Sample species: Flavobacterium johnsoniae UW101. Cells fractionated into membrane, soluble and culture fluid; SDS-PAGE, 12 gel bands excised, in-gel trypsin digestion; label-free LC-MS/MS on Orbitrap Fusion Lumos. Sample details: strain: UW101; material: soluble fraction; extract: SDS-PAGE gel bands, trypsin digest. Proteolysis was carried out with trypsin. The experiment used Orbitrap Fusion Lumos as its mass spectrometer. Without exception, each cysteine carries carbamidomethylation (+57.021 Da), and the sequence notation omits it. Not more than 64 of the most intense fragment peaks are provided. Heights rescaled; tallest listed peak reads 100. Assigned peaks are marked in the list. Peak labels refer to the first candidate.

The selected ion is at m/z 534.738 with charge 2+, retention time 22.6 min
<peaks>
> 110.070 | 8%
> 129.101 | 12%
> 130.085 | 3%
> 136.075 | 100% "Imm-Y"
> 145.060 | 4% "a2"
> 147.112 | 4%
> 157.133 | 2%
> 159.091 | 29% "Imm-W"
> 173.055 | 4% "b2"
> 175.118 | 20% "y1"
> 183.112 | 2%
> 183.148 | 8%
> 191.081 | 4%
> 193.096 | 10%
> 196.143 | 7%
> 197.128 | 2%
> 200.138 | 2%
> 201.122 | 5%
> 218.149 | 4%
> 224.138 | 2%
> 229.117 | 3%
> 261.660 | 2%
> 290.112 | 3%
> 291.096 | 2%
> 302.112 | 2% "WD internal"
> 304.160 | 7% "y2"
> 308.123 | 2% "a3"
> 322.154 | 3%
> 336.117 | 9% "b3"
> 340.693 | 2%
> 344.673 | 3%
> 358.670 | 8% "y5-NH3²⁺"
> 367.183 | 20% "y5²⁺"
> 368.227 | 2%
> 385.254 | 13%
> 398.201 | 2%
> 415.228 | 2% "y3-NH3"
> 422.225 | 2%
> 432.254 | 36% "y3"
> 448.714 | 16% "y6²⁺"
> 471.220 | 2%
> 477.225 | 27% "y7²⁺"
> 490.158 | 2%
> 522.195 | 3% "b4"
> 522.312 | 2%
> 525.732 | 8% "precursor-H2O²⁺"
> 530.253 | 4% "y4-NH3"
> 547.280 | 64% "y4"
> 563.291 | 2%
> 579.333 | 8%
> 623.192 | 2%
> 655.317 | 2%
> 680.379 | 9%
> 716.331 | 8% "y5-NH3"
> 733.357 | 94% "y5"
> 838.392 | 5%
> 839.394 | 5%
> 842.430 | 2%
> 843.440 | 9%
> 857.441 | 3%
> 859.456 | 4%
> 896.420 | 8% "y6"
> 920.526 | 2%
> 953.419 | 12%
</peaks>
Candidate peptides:
* DGYWDKER (prob. 99%)
Mods: none | Chemical formula: C47H65N13O16 | Theoretical neutral mass: 1067.4672 Da | Source protein: Tetratricopeptide TPR_2 repeat protein (Fjoh_2787, A5FG56) | Position in protein: 23-30 | Species: Flavobacterium johnsoniae | Measured neutral mass: 1067.461 Da | Order not shown by the fragments: none